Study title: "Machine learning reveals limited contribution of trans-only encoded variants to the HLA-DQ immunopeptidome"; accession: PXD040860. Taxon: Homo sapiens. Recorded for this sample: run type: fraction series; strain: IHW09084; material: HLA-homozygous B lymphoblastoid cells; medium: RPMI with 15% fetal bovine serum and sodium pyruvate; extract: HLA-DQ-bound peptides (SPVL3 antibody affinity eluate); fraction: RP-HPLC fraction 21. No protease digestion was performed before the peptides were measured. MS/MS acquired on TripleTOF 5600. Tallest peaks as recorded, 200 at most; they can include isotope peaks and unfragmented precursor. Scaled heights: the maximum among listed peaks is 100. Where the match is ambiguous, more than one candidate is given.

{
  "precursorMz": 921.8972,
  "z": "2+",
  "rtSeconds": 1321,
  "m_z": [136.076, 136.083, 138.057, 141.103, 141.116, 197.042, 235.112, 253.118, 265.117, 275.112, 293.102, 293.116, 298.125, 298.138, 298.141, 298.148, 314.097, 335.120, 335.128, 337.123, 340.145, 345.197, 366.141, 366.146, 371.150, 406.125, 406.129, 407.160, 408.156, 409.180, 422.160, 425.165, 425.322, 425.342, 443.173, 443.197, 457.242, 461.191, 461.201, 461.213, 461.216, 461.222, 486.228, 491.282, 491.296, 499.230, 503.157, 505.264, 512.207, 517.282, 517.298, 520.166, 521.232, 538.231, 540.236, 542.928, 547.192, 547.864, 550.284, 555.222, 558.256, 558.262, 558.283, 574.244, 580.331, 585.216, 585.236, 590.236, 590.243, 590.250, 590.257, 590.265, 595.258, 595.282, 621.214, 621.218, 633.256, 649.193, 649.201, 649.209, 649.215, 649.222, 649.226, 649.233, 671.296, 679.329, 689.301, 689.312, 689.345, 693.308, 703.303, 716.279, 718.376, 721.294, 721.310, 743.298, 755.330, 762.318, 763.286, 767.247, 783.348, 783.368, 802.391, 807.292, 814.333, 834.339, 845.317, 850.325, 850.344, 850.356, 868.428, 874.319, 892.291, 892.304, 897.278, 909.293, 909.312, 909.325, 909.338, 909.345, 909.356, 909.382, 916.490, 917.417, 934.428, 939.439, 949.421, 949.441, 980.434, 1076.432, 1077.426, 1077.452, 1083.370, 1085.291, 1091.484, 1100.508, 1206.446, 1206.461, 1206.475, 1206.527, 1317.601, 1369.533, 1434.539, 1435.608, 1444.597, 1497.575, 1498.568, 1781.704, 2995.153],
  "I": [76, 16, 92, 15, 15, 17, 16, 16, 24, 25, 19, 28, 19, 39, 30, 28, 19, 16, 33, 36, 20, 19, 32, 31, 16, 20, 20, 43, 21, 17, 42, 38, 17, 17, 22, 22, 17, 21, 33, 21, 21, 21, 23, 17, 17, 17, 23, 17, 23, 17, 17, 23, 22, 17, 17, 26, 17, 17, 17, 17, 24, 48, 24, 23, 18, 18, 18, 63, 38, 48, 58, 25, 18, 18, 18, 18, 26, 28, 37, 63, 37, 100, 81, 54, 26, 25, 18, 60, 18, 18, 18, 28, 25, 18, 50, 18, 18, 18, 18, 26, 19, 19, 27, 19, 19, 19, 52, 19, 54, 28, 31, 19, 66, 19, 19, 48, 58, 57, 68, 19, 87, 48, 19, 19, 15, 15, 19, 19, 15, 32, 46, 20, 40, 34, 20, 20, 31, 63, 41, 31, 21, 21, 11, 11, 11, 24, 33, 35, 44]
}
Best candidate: M[Oxidation]EENEPYPAEYEVIN (90%)
Calculated mass: 1841.7666 Da; Precursor mass error: +7.2 ppm; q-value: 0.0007
Labelled peaks:
406.129 b(3) +M[Oxidation]EE
520.166 b(4) +N
649.215 b(5) +E
909.325 b(7) +PY
1077.426 b(9) +PA
1206.461 b(10) +E
1369.533 b(11) +Y
1498.568 b(12) +E
917.417 y(8)-NH3
585.216 b(5)-CH4SO
892.304 b(7)-NH3
621.218 a(5)
136.076 imm. Y